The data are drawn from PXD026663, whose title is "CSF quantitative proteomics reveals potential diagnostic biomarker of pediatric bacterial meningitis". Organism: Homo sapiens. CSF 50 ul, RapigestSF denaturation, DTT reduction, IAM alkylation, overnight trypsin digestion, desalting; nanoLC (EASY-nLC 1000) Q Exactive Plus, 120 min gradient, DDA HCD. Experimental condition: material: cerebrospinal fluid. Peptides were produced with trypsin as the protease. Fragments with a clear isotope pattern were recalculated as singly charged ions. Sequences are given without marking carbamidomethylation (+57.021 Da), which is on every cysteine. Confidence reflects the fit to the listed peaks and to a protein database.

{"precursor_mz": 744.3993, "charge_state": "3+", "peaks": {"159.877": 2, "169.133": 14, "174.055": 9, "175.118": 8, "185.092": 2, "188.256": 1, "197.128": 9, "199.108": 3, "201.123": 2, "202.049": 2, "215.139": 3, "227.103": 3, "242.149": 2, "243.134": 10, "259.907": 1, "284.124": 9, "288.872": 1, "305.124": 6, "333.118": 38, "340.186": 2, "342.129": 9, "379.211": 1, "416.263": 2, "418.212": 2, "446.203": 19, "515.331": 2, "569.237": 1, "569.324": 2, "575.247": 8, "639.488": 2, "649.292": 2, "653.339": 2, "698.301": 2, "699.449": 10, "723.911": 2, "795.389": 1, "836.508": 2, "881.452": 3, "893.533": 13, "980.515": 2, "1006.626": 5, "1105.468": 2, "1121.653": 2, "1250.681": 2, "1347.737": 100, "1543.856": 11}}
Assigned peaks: int(PV-CO) at 169.133; y1 at 175.118; int(PV) at 197.128; int(PE-CO) at 199.108; int(IE-CO) at 215.139; int(PE) at 227.103; int(QI) at 242.149; int(IE) at 243.134; a2 at 305.124; b2 at 333.118; int(EIP) at 340.186; int(PED) at 342.129; int(IGHA) at 379.211; y3 at 416.263; a3 at 418.212; b3 at 446.203; y4 at 515.331; b4 at 575.247; int(PEDIGH) at 649.292; y6 at 699.449; y13 2+ at 723.911; y7 at 836.508; y8 at 893.533; y9 at 1006.626; y10 at 1121.653; y11 at 1250.681; y12 at 1347.737; y14 at 1543.856
Candidate: NW(diox)IEIPVPEDIGHALVQIR
Conf.: high
PTMs: dioxidation on W2; Formula: C101H159N27O30; Monoisotopic mass: 2230.1746 Da; Mass error: +0.7 ppm; Intensity explained: 86%; Cleavages seen: 15 of 18; Species: Homo sapiens; Stretches of unproven order: N1-W2, A14-L15, Q17-I18